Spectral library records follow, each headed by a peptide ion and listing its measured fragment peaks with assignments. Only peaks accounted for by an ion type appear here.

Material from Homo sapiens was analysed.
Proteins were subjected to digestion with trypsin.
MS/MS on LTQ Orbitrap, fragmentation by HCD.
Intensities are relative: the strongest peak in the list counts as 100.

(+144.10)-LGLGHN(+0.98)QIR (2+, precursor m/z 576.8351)
1. (110.071) 38 "imm(H)"
2. (112.086) 8 "imm(R-17)"
3. (145.108) 27 "intact tag"
4. (157.108) 5 "y1-18"
5. (158.092) 15 "y1-17"
6. (175.119) 45 "y1"
7. (230.198) 5 "a1"
8. (258.194) 5 "b1"
9. (288.202) 6 "y2"
10. (315.215) 6 "b2"
11. (398.251) 25 "y3-18"
12. (399.232) 10 "y3-17"
13. (400.305) 26 "a3"
14. (416.261) 100 "y3"
15. (428.299) 16 "b3"
16. (433.235) 7 "b7^2+"
17. (485.320) 19 "b4"
18. (513.278) 7 "y4-18"
19. (514.263) 7 "y4-17"
20. (531.287) 49 "y4"
21. (594.386) 13 "a5"
22. (622.380) 8 "b5"
23. (668.347) 14 "y5"
24. (725.371) 22 "y6"
25. (737.407) 27 "b6"
26. (838.453) 6 "y7"
27. (895.473) 9 "y8"
Est. probability: 0.99

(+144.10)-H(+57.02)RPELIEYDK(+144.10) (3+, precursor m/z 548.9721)
1. (110.071) 10 "imm(H)"
2. (136.075) 9 "imm(Y)"
3. (199.107) 3 "int PE-28"
4. (227.102) 9 "int PE"
5. (274.191) 5 "y1-17"
6. (291.218) 100 "y1"
7. (352.685) 4 "b4-17^2+"
8. (361.198) 42 "b4^2+"
9. (406.244) 20 "y2"
10. (409.226) 5 "b5-17^2+"
11. (417.740) 21 "b5^2+"
12. (453.272) 5 "int PELI"
13. (474.282) 17 "b6^2+"
14. (478.267) 10 "b2-17"
15. (495.296) 6 "b2"
16. (538.803) 17 "b7^2+"
17. (542.970) 4 "precursor-18^3+"
18. (569.308) 26 "y3"
19. (620.337) 6 "b8^2+"
20. (653.861) 5 "y9^2+"
21. (654.364) 6 "y9^2+ iso1"
22. (677.848) 21 "b9^2+"
23. (680.341) 11 "y4-18"
24. (698.350) 24 "y4"
25. (704.357) 9 "b4-17"
26. (721.389) 8 "b4"
27. (811.434) 4 "y5"
28. (817.439) 9 "b5-17"
29. (834.477) 5 "b5"
Est. probability: 0.90

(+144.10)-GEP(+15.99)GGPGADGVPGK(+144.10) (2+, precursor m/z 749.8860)
1. (143.081) 1 "int P(+15.99)G-28"
2. (145.108) 6 "intact tag"
3. (155.081) 2 "int GP"
4. (171.076) 3 "int P(+15.99)G"
5. (174.134) 2 "a1"
6. (202.130) 7 "b1"
7. (291.216) 23 "y1"
8. (303.179) 11 "a2"
9. (331.173) 9 "b2"
10. (341.144) 2 "int PGAD"
11. (348.237) 6 "y2"
12. (398.167) 1 "int PGADG"
13. (427.279) 3 "y3-18"
14. (444.221) 4 "b3"
15. (445.289) 100 "y3"
16. (453.209) 3 "int P(+15.99)GGPGA"
17. (501.243) 5 "b4"
18. (544.359) 2 "y4"
19. (558.264) 8 "b5"
20. (584.806) 2 "y12^2+"
21. (601.379) 9 "y5"
22. (712.339) 2 "b7"
23. (716.403) 3 "y6"
24. (740.883) 3 "precursor-18^2+"
25. (783.379) 2 "b8"
26. (1054.484) 1 "b11"
Est. probability: 0.90

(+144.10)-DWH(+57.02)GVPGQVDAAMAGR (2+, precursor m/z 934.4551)
1. (110.071) 14 "imm(H)"
2. (145.108) 23 "intact tag"
3. (158.092) 15 "y1-17"
4. (175.118) 14 "y1"
5. (215.114) 7 "y2-17"
6. (260.135) 15 "b1"
7. (283.140) 13 "int PGQ"
8. (382.208) 7 "int VPGQ"
9. (418.222) 11 "a2"
10. (434.217) 8 "y4"
11. (438.188) 31 "int WH(+57.02)G"
12. (446.216) 17 "b2"
13. (497.233) 8 "int PGQVD"
14. (505.258) 11 "y5"
15. (537.256) 8 "int WH(+57.02)GV"
16. (576.293) 100 "y6"
17. (612.300) 43 "a3"
18. (640.293) 27 "b3"
19. (679.304) 8 "b4-18"
20. (691.319) 10 "y7"
21. (697.317) 66 "b4"
22. (768.388) 22 "a5"
23. (796.387) 53 "b5"
24. (975.471) 7 "y10"
25. (1072.519) 15 "y11"
Est. probability: 0.90